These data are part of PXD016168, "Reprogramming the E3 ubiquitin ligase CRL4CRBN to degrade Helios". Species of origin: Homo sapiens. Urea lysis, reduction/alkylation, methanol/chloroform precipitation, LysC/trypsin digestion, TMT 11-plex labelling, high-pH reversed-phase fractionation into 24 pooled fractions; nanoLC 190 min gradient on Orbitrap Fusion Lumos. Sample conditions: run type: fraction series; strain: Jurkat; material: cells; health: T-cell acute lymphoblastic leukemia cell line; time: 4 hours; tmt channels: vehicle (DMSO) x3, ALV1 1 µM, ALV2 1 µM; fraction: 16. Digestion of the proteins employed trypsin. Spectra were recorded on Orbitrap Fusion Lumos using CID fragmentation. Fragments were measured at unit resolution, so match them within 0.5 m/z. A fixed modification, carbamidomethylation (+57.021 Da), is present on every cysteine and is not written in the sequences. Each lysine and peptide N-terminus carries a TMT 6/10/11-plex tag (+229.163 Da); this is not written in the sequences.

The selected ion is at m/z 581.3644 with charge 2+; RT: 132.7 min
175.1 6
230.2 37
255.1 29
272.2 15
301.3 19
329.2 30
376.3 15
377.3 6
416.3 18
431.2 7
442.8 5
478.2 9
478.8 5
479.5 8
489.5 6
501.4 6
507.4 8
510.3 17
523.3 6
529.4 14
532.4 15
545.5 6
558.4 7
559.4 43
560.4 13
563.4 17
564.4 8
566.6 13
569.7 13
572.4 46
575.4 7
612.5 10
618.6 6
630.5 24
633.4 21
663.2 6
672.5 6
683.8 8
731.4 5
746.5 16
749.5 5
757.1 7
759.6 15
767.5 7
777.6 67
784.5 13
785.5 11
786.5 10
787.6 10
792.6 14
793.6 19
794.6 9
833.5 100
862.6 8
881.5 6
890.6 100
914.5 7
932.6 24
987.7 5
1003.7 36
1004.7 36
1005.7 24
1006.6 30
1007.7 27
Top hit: VSITFLPR
Confidence in the match: very high
Modified residues: only the fixed ones | Chemical formula: C52[13C]4H93N12[15N]O13 | Monoisotopic mass: 1160.7120 Da | Precursor mass error: +1.9 ppm | Explained intensity: 50% | Backbone bonds with an ion: 7 of 7 | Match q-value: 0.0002 | Source protein: Centrosomal protein of 192 kDa (CEP192, Q8TEP8) | Protein's organism: Homo sapiens | Order not fixed by the main ion series: none
Fragment annotation: y1 at 175.1; y2-NH3 at 255.1; y2 at 272.2; a1 at 301.3; b1 at 329.2; b2 at 416.3; a3 at 501.4; b3 at 529.4; y4 at 532.4; prec-H2O++ at 572.4; b4-H2O at 612.5; b4 at 630.5; y5 at 633.4; y6 at 746.5; a5 at 749.5; b5-H2O at 759.6; b5 at 777.6; y7 at 833.5; a6 at 862.6; b6 at 890.6; b7 at 987.7